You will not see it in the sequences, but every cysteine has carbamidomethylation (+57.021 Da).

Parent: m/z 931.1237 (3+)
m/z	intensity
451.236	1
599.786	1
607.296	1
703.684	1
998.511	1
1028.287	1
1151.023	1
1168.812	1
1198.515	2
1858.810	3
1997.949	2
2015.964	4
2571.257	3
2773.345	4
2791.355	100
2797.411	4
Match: none found
Measured neutral mass: 2790.349 Da

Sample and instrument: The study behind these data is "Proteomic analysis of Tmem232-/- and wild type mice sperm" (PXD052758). Material from Mus musculus was analysed. Sample conditions: material: sperm from caudal epididymis; time: 8 weeks old; multiplexed genotypes: Tmem232 knockout and wild type. For digestion, trypsin was used. The instrument was timsTOF Pro. The software merged each recognised isotope cluster into one peak at charge 1.